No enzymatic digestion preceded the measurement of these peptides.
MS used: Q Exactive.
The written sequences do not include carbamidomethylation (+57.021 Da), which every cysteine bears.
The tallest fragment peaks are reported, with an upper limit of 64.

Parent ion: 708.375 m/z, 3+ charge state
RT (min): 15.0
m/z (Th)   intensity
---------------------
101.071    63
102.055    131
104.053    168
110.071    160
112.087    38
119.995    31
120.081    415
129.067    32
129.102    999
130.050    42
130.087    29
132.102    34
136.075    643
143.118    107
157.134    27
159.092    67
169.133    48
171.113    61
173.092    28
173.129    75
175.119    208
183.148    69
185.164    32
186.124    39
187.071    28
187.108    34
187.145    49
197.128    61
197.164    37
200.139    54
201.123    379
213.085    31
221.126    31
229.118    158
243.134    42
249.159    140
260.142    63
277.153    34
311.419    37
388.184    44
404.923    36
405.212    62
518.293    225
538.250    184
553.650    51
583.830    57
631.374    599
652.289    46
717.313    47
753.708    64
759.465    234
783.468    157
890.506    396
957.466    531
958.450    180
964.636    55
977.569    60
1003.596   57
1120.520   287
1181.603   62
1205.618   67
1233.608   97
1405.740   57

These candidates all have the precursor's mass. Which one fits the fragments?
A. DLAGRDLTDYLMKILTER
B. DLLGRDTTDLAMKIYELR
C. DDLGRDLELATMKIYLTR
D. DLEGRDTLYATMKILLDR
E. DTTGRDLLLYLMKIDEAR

A = DLAGRDLTDYLMKILTER.

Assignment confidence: 90%
Ion assignments: 136.075 = immonium Y | 631.374 = y5 | 957.466 = b9 | 890.506 = y7 | 201.123 = a2 | 1120.520 = b10 | 759.465 = y6 | 518.293 = y4 | 175.119 = y1 | 104.053 = immonium M | 229.118 = b2 | 249.159 = internal YL-28 | 102.055 = immonium E | 1233.608 = b11 | 1205.618 = a11 | 101.071 = internal AG-28 | 260.142 = internal MK | 405.212 = y3 | 1003.596 = y8 | 583.830 = y9^2+ | 388.184 = y3-17 | 112.087 = immonium R-17 | 277.153 = internal YL | 129.067 = internal AG